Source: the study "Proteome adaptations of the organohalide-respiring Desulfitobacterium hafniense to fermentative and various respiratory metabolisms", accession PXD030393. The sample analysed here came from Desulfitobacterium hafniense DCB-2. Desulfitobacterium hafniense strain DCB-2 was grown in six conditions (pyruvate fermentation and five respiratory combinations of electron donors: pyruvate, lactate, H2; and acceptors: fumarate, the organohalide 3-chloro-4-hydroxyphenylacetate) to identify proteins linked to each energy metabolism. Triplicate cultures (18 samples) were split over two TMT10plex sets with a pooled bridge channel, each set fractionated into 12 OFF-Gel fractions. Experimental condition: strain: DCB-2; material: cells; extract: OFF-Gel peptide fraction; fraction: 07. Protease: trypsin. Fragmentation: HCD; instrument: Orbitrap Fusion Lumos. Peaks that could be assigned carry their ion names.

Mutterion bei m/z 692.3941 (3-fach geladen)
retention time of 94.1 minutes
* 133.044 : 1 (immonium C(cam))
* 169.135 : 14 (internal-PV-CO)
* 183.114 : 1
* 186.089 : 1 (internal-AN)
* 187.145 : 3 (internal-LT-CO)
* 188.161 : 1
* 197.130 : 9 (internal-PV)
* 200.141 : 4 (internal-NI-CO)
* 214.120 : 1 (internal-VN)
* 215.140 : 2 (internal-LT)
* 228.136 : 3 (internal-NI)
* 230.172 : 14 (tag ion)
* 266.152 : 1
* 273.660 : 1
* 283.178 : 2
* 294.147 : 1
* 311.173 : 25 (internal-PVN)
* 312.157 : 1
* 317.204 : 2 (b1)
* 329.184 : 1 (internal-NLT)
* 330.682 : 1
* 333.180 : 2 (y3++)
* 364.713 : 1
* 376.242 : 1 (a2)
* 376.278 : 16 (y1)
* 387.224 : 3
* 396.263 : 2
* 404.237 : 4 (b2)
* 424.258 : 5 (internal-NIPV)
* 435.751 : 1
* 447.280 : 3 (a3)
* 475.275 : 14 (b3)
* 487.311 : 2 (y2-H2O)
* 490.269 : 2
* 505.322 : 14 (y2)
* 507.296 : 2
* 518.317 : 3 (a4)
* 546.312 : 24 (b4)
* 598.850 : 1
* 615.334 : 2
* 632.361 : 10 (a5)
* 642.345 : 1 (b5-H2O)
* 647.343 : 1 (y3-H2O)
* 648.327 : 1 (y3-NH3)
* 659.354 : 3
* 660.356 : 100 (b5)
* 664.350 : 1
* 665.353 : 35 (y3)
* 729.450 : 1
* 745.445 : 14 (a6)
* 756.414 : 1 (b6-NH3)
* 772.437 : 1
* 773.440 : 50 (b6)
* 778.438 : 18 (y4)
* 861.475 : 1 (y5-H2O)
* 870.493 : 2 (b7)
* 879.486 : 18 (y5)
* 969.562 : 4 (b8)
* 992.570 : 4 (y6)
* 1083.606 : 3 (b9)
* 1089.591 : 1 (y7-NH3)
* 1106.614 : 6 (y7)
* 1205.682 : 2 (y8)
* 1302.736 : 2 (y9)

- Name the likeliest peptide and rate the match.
  [+229.1629]-SSAANIPVNLTLC[+57.0215]EK[+229.1629], 0.99

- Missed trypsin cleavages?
  None were missed.

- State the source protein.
  Serine/threonine transporter SstT (sstT, Q24XD0), residues 261 to 275.